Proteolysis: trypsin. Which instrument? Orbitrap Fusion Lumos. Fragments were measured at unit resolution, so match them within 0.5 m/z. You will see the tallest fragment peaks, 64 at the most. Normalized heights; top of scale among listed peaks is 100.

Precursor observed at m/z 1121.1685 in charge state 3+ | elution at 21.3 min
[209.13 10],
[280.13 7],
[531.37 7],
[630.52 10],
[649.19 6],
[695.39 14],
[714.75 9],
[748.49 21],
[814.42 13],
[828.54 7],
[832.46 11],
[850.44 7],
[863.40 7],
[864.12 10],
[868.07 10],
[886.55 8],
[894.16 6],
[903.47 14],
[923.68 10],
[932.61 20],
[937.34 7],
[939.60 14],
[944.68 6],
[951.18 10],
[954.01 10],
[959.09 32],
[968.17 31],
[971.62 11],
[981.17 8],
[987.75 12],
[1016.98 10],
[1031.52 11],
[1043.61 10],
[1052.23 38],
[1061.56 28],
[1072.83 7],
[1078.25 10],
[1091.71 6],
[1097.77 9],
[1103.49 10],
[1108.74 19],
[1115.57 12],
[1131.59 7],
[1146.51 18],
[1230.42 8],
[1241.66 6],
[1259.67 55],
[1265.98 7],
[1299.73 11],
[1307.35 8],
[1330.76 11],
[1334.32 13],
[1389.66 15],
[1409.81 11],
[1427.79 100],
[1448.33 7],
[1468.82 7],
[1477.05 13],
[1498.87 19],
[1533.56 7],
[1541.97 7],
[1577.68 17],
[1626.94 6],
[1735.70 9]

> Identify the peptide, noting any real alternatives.
AHAEGGGDHAGADAGDSGSDKAPAPTPTDVGSSDRK (high)

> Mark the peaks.
1427.79 [y14], 1259.67 [y12], 1052.23 [b24²⁺ or y34³⁺], 959.09 [b22-H2O²⁺], 968.17 [b22²⁺], 1061.56 [y10], 748.49 [y7], 932.61 [b21²⁺], 1498.87 [y15], 1108.74 [y23²⁺], 1146.51 [b13], 1577.68 [y34²⁺], 1389.66 [b16], 903.47 [b10], 695.39 [b8], 1334.32 [y28²⁺], 814.42 [b9-H2O], 1115.57 [precursor-H2O³⁺], 832.46 [b9], 1031.52 [b12], 1409.81 [y14-H2O], 1330.76 [y13], 630.52 [y12²⁺], 209.13 [b2], 923.68 [b21-H2O²⁺], 714.75 [y14²⁺], 1735.70 [b20], 1097.77 [y35³⁺], 1230.42 [y26²⁺], 1533.56 [b18], 1541.97 [y33²⁺], 1265.98 [y27²⁺], 280.13 [b3], 531.37 [y10²⁺], 863.40 [y8], 1626.94 [y16]

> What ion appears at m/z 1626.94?
m/z 1626.94, ion y16, the last 16 residues (KAPAPTPTDVGSSDRK), charge 1+.